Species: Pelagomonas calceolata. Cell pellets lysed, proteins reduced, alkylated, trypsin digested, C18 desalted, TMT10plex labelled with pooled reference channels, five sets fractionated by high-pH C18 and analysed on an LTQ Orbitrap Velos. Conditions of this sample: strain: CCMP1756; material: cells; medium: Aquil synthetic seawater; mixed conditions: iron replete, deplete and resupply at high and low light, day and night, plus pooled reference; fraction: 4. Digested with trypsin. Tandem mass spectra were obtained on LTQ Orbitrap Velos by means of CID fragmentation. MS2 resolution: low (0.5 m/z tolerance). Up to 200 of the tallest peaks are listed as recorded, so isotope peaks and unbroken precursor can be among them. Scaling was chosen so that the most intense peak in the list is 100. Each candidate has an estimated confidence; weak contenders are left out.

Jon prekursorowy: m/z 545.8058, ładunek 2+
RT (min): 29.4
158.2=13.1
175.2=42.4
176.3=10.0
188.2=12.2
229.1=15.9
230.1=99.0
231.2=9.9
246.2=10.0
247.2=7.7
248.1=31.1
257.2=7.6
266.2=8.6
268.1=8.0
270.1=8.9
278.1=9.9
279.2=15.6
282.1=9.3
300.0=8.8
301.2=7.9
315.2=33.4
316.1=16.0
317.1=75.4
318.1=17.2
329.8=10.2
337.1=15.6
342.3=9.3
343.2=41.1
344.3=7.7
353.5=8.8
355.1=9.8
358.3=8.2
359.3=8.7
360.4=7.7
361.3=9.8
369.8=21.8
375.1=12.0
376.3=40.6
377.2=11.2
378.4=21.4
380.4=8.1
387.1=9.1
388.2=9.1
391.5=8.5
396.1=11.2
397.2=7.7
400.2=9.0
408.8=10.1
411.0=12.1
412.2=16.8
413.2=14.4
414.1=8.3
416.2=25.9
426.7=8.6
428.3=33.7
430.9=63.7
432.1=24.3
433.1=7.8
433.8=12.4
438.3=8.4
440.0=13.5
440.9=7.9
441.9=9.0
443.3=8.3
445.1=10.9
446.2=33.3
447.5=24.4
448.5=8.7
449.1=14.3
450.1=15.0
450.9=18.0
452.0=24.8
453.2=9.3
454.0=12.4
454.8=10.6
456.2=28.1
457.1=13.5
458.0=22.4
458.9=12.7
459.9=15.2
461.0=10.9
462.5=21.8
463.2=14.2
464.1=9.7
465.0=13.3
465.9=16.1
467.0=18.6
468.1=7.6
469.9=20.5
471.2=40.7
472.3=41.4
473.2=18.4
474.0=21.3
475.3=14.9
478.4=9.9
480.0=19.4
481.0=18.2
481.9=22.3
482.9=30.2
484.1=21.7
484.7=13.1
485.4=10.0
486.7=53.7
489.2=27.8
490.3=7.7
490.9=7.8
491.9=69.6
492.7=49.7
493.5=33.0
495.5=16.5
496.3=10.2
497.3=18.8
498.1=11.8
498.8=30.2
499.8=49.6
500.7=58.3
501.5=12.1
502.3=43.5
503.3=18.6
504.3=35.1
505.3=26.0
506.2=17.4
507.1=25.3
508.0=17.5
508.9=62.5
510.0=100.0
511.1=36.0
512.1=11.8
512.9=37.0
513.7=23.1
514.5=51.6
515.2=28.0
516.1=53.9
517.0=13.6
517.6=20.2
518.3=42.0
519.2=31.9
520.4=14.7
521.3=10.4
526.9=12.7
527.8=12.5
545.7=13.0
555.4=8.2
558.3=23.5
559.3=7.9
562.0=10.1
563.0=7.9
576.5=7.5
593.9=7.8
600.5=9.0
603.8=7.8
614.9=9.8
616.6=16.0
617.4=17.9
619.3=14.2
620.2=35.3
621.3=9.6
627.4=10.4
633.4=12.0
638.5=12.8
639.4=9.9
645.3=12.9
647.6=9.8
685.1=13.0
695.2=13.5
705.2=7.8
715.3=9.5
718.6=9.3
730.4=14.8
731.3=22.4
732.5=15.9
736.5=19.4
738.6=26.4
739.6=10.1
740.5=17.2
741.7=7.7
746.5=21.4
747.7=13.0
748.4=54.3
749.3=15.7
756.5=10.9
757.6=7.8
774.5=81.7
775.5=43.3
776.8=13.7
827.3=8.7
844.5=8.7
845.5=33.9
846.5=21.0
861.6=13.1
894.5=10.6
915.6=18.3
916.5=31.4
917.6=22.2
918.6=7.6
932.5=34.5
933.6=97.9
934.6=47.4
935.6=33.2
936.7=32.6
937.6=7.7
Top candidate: [TMT6plex]-IQSSEAAR
Chance of being right: 0.99
Modifications: a TMT 6/10/11-plex tag on the N-terminus; Chemical formula: C42[13C]4H80N13[15N]O16; Error: -1.0 ppm; Matched intensity: 16%; Bonds covered: 7 of 7; Protein: Intraflagellar transport protein 74 homolog (PECAL_4P08670, A0A8J2SUY1); Protein positions: 499-506; Organism: Pelagomonas calceolata; Order taken from the database: none
Fragment ions:
y1	175.2
y2	246.2
a1	315.2
y3	317.1
b1	343.2
a2	443.3
y4	446.2
b2	471.2
b3	558.3
b3 M+1	559.3
y6	620.2
y6 M+1	621.3
b4	645.3
y7	748.4
y7 M+1	749.3
b5	774.5
b5 M+1	775.5
b6	845.5
b6 M+1	846.5
b7	916.5
b7 M+1	917.6